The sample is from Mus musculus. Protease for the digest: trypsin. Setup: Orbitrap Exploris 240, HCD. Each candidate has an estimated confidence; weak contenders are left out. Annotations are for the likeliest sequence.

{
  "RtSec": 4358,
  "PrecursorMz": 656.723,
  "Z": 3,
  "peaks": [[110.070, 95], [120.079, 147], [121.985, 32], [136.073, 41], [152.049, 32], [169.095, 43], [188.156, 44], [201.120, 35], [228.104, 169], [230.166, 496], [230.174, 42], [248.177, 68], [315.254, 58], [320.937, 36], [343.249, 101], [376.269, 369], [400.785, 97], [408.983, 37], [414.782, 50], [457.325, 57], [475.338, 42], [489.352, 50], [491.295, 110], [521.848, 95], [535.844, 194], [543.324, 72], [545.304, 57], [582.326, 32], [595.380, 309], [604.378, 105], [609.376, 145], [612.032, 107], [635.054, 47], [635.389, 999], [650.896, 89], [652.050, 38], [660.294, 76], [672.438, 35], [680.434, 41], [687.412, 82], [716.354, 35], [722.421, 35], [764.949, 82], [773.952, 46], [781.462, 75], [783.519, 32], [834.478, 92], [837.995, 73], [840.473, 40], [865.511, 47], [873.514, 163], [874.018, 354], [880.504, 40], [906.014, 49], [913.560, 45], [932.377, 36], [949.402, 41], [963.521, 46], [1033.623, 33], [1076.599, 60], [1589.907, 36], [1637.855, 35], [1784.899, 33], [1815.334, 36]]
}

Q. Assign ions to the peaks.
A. parent-CH4SO^3 at 635.389, intact tag at 230.166, y1 at 376.269, b5^2 at 535.844, immonium F at 120.079, b6^2 at 609.376, y2 at 491.295, y3 at 604.378, b1 at 343.249, y5-CH4SO at 834.478, y4-CH4SO at 687.412, y7-CH4SO at 1076.599, a1 at 315.254, b3^2 at 414.782, y6-CH4SO at 963.521

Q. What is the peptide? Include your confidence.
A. (+229.16)-IQK(+229.16)LEFM(+15.99)LDK(+229.16)
Estimated probability: 99%
Close rivals: -

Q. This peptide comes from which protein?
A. PDZ domain-containing protein 8 (Pdzd8, B9EJ80), residues 1026 to 1035.

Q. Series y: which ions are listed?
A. y1, y2 and y3.

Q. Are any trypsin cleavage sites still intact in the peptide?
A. The number of missed sites is 1: after K3.

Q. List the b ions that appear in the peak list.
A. b1, b3, b5 and b6.